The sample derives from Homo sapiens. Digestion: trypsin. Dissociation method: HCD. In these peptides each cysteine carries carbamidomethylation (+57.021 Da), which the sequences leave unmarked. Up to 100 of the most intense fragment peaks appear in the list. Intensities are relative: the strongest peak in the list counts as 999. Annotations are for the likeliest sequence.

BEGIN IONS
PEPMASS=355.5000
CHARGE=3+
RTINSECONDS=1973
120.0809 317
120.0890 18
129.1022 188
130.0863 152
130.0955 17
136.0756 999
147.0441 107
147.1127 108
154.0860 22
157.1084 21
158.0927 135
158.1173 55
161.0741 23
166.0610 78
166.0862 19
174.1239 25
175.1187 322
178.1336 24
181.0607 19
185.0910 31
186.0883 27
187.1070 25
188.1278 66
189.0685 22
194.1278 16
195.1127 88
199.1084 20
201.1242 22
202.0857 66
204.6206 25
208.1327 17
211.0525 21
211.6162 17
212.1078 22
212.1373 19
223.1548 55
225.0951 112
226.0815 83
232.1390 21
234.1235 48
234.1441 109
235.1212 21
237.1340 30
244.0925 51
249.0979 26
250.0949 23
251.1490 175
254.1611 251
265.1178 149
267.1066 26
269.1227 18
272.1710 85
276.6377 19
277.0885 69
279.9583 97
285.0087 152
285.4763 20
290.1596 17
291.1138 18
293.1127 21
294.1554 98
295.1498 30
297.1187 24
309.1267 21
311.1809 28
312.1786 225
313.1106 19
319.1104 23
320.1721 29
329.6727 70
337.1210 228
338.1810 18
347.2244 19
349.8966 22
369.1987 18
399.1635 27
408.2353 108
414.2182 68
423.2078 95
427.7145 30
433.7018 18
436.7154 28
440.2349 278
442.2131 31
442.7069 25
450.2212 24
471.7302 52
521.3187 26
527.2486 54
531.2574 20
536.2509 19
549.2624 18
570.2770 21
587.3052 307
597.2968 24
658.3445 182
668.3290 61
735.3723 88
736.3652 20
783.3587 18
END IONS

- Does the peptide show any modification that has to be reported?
  None.

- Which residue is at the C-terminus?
  Arginine, written R.

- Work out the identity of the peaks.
  F immonium at 120.08; Y immonium at 136.08; y1-H2O at 157.11; y1-NH3 at 158.09; y1 at 175.12; NA internal at 186.09; y3-NH3++ at 212.11; EN-H2O internal at 226.08; EN internal at 244.09; a2 at 265.12; b2 at 293.11; y4++ at 294.16; y2-NH3 at 295.15; y2 at 312.18; y5++ at 329.67; y3-NH3 at 423.21; y3 at 440.23; y7-H2O++ at 442.21; y7-NH3++ at 442.71; y4-NH3 at 570.28; y4 at 587.31; y5 at 658.34

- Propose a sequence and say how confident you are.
  YENAFQHR (prob. 0.99)

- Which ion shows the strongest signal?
  m/z 136.0756 corresponds to Y immonium, i.e. the immonium ion of tyrosine.

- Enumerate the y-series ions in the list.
  y1, y2, y3, y4 and y5.

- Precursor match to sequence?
  Calc. m/z 355.5018, error -5.0 ppm.

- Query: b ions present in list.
  b2.